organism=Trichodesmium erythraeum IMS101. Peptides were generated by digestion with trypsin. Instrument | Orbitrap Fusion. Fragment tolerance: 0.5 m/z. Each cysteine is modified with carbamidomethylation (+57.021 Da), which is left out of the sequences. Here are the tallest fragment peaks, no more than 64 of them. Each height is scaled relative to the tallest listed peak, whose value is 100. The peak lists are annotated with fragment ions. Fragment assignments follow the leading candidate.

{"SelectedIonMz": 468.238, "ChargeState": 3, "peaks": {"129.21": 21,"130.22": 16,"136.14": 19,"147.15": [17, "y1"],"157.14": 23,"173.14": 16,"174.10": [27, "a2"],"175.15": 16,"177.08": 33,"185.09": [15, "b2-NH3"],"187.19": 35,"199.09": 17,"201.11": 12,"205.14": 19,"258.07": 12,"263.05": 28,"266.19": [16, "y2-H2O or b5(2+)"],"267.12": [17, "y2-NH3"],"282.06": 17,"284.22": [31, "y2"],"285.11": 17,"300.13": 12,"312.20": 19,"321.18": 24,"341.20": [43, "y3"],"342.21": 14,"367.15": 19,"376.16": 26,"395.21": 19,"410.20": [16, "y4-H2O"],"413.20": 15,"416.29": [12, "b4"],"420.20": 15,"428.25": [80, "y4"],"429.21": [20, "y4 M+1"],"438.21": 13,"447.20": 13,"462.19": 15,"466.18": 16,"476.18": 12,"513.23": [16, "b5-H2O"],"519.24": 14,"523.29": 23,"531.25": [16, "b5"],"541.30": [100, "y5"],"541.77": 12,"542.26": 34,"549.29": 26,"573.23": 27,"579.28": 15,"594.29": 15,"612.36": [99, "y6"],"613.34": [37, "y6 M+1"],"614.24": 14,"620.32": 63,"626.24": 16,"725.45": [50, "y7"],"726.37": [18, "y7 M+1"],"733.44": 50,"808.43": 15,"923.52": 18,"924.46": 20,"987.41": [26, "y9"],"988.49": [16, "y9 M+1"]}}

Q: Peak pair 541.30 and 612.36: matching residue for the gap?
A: The gap equals 71.06 and corresponds to alanine (A), which has a residue mass of 71.04.

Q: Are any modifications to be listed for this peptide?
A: Yes, as follows: oxidation on M6.

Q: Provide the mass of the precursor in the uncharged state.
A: 1401.692 Da; that is (m/z − 1.00728) times 3.

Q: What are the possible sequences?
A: NSTIDM[Oxidation]LALSGHK
Certainty: high
Close rivals: none

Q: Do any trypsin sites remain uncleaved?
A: No.